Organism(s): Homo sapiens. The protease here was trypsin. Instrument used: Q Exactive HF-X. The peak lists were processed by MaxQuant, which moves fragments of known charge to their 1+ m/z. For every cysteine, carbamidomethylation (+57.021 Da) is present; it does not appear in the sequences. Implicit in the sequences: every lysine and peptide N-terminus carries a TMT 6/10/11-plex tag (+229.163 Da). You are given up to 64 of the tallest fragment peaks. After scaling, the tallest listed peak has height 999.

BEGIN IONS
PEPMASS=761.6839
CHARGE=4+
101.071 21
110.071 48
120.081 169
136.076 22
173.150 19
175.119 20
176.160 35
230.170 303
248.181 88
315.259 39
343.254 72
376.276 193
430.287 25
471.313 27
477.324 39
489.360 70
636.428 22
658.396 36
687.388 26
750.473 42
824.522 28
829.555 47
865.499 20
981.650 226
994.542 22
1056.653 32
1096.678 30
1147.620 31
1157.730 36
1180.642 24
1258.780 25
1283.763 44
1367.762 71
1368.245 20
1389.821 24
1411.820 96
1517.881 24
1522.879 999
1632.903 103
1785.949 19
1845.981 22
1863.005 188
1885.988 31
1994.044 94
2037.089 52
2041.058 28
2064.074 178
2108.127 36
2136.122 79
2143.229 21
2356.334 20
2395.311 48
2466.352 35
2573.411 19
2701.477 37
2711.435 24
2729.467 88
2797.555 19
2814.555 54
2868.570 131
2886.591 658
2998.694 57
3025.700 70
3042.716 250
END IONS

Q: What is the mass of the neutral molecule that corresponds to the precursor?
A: First m/z − 1.00728, then × 4: 3042.706 Da.

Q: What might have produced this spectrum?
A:
* LQSELKTMQDSVEDFKTK, 99%

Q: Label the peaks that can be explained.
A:
230.170  cleaved tag
981.650  y4+
376.276  y1+
120.081  imm F
1632.903  b10+
1411.820  y8+
343.254  b1+
477.324  y2+
315.259  a1+
2701.477  y17+
1157.730  b6+
1096.678  y5+
471.313  b2+
687.388  b4+
1258.780  b7+
1389.821  b8+
1517.881  b9+
101.071  imm Q
2573.411  y16+
1785.949  y11+

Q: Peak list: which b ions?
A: b1, b2, b4, b6, b7, b8, b9 and b10.